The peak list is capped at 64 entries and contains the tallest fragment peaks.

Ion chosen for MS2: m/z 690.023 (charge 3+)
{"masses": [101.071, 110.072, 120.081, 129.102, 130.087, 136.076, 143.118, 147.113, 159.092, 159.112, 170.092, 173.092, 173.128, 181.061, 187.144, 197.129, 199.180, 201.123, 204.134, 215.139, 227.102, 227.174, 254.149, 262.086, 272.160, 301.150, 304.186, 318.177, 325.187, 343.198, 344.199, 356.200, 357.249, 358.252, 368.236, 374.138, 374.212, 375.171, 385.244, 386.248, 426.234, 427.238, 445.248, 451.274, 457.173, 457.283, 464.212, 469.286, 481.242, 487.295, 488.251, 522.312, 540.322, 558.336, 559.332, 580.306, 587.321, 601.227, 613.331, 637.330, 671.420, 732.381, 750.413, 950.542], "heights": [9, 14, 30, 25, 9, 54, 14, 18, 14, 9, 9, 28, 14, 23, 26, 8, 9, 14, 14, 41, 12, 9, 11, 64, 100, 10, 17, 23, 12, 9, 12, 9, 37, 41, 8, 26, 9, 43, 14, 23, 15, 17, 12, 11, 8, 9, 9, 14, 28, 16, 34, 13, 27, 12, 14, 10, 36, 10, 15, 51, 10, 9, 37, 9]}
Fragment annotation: y1-H2O+ at 129.102; y1-NH3+ at 130.087; imm. Y at 136.076; y1+ at 147.113; y2+ at 204.134; b2+ at 262.086; y3-NH3+ at 301.150; y3+ at 318.177; int PEM(ox) at 374.138; int M(ox)II at 374.212; b3+ at 375.171; y4-NH3+ at 464.212; y4+ at 481.242; b4+ at 488.251; y5+ at 580.306; b5+ at 587.321; y6+ at 637.330; y7+ at 750.413
Proposed peptide: NM(ox)IIVPEM(ox)TGSIIGVYNGK (0.99)
PTMs: oxidation on M2 and oxidation on M8
Molecular formula: C90H150N22O29S2
Calculated mass: 2067.0380 Da
Bond coverage: 11 of 18
Precursor neutral mass: 2067.047 Da

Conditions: Derived from Drosophila melanogaster. Digestion: trypsin. Instrument and fragmentation method: Q Exactive, HCD.